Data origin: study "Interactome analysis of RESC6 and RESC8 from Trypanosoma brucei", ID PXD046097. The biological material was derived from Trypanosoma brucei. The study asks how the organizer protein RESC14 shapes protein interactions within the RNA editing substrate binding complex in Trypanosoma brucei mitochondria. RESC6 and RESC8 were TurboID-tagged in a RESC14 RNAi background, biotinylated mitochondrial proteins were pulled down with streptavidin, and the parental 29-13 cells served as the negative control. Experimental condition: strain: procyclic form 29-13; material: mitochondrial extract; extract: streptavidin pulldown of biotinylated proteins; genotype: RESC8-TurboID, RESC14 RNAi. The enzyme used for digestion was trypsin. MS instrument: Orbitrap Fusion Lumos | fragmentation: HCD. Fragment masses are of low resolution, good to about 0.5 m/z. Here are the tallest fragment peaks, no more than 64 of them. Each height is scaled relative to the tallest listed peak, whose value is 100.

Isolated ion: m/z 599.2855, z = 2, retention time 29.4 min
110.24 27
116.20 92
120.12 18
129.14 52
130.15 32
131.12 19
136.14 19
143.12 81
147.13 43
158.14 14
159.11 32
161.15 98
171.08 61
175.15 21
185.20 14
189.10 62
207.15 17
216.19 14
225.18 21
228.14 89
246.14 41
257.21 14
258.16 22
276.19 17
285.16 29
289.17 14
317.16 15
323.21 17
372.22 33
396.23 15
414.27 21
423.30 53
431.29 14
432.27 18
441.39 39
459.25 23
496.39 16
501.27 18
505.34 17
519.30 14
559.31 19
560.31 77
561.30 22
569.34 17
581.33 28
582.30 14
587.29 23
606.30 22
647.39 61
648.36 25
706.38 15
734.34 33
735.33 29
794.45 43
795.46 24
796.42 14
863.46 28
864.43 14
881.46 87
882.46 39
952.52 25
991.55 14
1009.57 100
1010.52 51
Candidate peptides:
1) STGASFSHFEK: 99%
Modified residues: none
Elemental formula: C53H76N14O18
Monoisotopic mass: 1196.5462 Da
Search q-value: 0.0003
Protein match: Mitochondrial processing peptidase alpha subunit, putative (Tb11.02.1480, Q386B6)
Location: 125-135
Species: Trypanosoma brucei
Labelled peaks: y1 at 147.13, y2 at 276.19, y3 at 423.30, y4 at 560.31, y5 at 647.39, y6 at 794.45, y7 at 881.46, y7^2+ at 441.39, y8 at 952.52, y9 at 1009.57, y9^2+ at 505.34, b2 at 189.10, b3 at 246.14, b4 at 317.16, y1-H2O at 129.14, y2-H2O at 258.16, y7-H2O at 863.46, y9-H2O at 991.55, b2-H2O at 171.08, b3-H2O at 228.14, a2 at 161.15, a4 at 289.17, imm(H) at 110.24, imm(F) at 120.12, y4 isotope at 561.30, y5 isotope at 648.36, y6 isotope at 795.46, y7 isotope at 882.46, y9 isotope at 1010.52